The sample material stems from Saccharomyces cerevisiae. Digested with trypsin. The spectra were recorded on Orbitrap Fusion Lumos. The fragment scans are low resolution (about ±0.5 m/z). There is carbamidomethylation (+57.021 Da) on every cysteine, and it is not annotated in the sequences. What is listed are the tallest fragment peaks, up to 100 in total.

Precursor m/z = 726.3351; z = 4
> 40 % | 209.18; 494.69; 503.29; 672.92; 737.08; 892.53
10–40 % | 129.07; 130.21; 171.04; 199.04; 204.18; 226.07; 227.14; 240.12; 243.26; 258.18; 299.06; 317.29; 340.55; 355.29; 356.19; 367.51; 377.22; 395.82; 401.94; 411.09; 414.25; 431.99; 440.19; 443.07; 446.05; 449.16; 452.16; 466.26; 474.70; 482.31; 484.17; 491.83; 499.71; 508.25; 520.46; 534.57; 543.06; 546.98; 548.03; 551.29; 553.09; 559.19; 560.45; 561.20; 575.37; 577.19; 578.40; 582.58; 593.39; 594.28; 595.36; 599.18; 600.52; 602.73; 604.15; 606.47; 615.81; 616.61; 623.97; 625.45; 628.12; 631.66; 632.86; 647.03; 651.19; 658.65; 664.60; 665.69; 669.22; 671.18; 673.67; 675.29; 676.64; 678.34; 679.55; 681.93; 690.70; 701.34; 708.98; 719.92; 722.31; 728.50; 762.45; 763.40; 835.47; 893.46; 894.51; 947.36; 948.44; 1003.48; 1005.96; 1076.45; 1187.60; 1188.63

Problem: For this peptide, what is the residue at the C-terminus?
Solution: K (lysine).

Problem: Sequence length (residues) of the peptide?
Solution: Residue count: 27.

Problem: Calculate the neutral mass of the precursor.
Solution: 2901.311 Da. Working: subtract the proton mass 1.00728 from the m/z, then multiply by 4.

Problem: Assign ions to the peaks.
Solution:
y2	204.18
y3	317.29
y5	560.45
y6	675.29
y7	762.45
y9	947.36
b2	209.18
b5	482.31
b7^2	367.51
b9	948.44
b10^2	503.29
b12^2	615.81
b13^2	672.92
b14^2	737.08
y11-NH3	1187.60
b4-H2O	377.22
y7+i	763.40
y11-NH3+i	1188.63

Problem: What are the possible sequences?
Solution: HASVSHNSQGPQNQPEQEGQSDQDIGK (confident)